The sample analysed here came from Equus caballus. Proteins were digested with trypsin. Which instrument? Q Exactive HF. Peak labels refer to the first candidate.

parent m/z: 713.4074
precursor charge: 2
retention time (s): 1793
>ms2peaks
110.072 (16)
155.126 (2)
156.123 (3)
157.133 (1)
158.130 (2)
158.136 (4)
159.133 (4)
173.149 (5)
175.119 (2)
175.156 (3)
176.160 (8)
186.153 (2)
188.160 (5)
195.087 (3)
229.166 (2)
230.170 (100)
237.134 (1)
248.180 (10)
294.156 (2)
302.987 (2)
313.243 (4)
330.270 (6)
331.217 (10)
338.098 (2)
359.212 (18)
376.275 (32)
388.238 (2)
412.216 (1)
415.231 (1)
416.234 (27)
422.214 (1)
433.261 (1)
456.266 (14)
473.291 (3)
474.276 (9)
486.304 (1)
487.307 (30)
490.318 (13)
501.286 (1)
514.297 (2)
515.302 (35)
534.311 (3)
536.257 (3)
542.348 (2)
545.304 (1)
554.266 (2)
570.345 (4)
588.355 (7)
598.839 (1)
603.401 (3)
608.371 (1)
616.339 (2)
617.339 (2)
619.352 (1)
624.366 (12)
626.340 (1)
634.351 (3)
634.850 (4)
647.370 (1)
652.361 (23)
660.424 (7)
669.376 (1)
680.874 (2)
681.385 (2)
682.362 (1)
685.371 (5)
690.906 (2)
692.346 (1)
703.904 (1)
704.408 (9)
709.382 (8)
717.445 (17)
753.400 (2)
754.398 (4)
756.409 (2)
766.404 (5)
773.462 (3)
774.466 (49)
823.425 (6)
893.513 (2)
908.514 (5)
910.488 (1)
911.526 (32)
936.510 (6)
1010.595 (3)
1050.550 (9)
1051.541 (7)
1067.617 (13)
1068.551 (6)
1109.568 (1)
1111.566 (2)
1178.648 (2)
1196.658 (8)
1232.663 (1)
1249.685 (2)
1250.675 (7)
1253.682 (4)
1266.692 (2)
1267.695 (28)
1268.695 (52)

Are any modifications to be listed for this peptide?
Yep: a TMT 6/10/11-plex tag on the N-terminus and a TMT 6/10/11-plex tag on K10.

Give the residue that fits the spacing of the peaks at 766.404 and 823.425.
A difference of 57.021 is observed; it matches glycine (G), residue mass 57.021.

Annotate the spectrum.
376.275,y1
490.318,y2
603.401,y3
660.424,y4
717.445,y5
774.466,y6
911.526,y7
456.266,y7^2+
1010.595,y8
1067.617,y9
534.311,y9^2+
359.212,b1
416.234,b2
515.302,b3
652.361,b4
709.382,b5
766.404,b6
823.425,b7
412.216,b7^2+
936.510,b8
1050.550,b9
473.291,y2-NH3
634.351,b4-H2O
331.217,a1
388.238,a2
487.307,a3
624.366,a4
681.385,a5
908.514,a8
704.408,precursor-H2O^2+
195.087,internal-HG
237.134,internal-VH
294.156,internal-GVH
110.072,imm. H
230.170,whole tag

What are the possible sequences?
(+229.16)-EGVHGGGLNK(+229.16), 99%